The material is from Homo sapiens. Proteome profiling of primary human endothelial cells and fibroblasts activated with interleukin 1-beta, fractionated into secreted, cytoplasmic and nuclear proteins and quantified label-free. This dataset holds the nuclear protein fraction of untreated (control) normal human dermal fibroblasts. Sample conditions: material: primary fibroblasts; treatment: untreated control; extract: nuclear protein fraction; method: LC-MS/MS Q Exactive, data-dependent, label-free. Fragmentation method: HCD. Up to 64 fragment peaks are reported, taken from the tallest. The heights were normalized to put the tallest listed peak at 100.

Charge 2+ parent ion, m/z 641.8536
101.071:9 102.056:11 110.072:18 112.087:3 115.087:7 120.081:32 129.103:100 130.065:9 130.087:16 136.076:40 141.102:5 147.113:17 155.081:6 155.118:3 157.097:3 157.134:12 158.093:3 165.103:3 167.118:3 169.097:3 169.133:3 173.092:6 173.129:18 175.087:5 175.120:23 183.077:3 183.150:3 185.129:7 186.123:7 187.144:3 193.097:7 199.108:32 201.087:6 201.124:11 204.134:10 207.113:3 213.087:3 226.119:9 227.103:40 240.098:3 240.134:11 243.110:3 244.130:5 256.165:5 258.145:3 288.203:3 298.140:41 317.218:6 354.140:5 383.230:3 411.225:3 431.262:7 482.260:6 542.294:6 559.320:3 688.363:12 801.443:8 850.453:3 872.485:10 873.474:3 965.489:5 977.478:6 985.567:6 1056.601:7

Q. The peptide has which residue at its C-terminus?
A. Lysine, symbol K.

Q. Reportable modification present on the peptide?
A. Nope.

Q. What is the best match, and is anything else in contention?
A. PEALAIEQNLGK
P(correct): 99%

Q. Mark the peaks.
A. 101.071 -> Q immonium, 102.056 -> E immonium, 129.103 -> y1-H2O, 130.087 -> y1-NH3, 147.113 -> y1, 186.123 -> y2-H2O, 199.108 -> a2, 204.134 -> y2, 227.103 -> b2, 256.165 -> internal ALA, 298.140 -> b3, 317.218 -> y3, 383.230 -> a4, 411.225 -> b4, 431.262 -> y4, 482.260 -> b5, 542.294 -> y5-NH3, 559.320 -> y5, 688.363 -> y6, 801.443 -> y7, 872.485 -> y8, 985.567 -> y9, 1056.601 -> y10

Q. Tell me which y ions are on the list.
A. y1, y2, y3, y4, y5, y6, y7, y8, y9 and y10.